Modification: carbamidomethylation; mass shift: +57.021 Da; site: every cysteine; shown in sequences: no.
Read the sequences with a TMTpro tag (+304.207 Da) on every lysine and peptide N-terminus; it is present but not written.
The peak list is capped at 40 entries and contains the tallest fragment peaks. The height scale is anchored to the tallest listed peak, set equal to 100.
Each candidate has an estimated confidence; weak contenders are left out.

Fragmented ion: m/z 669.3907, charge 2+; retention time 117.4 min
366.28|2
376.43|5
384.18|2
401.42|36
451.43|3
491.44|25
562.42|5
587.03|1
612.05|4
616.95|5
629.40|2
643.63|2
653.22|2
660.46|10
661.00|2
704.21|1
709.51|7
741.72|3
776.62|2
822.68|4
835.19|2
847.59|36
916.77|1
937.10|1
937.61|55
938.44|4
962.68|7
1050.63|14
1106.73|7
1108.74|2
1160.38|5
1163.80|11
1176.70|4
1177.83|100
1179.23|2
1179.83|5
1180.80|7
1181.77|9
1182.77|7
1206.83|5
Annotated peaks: {"376.43": "b1", "401.42": "y3", "491.44": "b2", "562.42": "b3", "629.40": "y5", "660.46": "parent-H2O^2", "709.51": "b4", "822.68": "b5", "847.59": "y7", "937.61": "b6", "938.44": "b6 isotope", "962.68": "y8", "1050.63": "b7", "1163.80": "b8"}
Peptide matches:
1. ADAFLDLIR (confident, 99%)
PTMs: only the fixed ones; Chemical formula: C55[13C]7H101N13[15N]2O17; Calculated mass: 1336.7675 Da; Error: -0.5 ppm; Matched intensity: 55%; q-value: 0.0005; Measured neutral mass: 1336.767 Da; Cleavage: one end was not made by the enzyme; Order not shown by the fragments: none

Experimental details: The sample was prepared from Mus musculus. enzyme=trypsin. Setup: Orbitrap Eclipse, CID. The fragment scans are low resolution (about ±0.5 m/z).